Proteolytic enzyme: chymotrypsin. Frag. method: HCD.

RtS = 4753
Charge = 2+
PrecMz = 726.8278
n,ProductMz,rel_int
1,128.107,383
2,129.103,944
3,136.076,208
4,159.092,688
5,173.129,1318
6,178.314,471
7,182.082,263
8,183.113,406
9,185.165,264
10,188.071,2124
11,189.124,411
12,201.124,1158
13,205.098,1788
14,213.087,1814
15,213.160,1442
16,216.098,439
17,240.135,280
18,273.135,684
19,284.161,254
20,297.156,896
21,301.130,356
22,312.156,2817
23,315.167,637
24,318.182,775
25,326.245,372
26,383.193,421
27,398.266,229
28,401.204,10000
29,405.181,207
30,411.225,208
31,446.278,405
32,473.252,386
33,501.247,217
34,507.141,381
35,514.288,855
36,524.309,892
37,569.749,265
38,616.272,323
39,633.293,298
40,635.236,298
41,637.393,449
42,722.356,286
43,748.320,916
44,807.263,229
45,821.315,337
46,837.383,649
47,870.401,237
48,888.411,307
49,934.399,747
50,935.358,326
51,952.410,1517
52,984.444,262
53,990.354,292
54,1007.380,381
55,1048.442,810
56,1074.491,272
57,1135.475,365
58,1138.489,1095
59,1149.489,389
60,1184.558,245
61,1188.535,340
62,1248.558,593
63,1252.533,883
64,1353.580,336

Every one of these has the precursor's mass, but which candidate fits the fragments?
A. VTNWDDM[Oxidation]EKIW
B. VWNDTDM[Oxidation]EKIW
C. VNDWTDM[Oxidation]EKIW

A, namely VTNWDDM[Oxidation]EKIW. The b and y ion matches total 17 for A, 10 for B and 10 for C.

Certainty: 0.99
Peak annotations: 205.098 -> y1+, 318.182 -> y2+, 446.278 -> y3+, 722.356 -> y5+, 837.383 -> y6+, 952.410 -> y7+, 1138.489 -> y8+, 569.749 -> y8++, 1252.533 -> y9+, 1353.580 -> y10+, 201.124 -> b2+, 315.167 -> b3+, 501.247 -> b4+, 616.272 -> b5+, 1007.380 -> b8+, 1135.475 -> b9+, 1248.558 -> b10+, 888.411 -> y7-CH4SO+, 934.399 -> y7-H2O+, 1074.491 -> y8-CH4SO+, 1188.535 -> y9-CH4SO+, 183.113 -> b2-H2O+, 297.156 -> b3-H2O+, 990.354 -> b8-NH3+, 1184.558 -> b10-CH4SO+, 173.129 -> a2+, 473.252 -> a4+, 405.181 -> int(M[Oxidation]EK), 507.141 -> int(DDM[Oxidation]E), 159.092 -> immonium W